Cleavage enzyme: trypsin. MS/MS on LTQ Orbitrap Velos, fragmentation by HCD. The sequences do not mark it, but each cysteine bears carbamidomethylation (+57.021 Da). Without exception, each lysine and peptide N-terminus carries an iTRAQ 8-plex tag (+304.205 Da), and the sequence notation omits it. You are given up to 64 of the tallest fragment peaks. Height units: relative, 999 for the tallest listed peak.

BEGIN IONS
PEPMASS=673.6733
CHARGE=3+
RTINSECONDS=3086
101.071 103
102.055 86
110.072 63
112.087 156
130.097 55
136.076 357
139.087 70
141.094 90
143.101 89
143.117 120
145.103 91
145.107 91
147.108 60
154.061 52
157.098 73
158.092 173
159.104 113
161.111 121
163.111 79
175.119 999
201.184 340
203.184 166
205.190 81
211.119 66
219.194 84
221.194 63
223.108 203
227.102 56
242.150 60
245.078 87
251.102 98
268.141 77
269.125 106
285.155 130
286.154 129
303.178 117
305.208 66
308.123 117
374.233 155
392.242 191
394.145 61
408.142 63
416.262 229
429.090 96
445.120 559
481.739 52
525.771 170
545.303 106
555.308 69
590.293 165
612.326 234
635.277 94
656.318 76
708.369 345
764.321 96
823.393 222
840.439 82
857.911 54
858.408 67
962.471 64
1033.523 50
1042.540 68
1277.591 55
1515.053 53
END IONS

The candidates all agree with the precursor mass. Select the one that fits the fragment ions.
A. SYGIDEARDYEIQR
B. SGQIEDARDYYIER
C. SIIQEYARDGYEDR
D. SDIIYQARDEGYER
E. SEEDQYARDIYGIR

Answer: A
Matches among the b and y ions: 12 for A, 3 for B, 2 for C, 3 for D and 2 for E.

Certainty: very high
Assignments:
175.119  y1
136.076  Imm-Y
708.369  y5
612.326  b3
416.262  y3
823.393  y6
392.242  b1
158.092  y1-NH3
525.771  y8²⁺
590.293  y9²⁺
112.087  Imm-R-NH3
286.154  y2-NH3
303.178  y2
545.303  y4
101.071  Imm-Q
245.078  internal DE
102.055  Imm-E
840.439  b5
555.308  b2
305.208  whole tag
962.471  y7-NH3
408.142  internal DYE
242.150  internal IQ
1277.591  y10-NH3
481.739  y7-NH3²⁺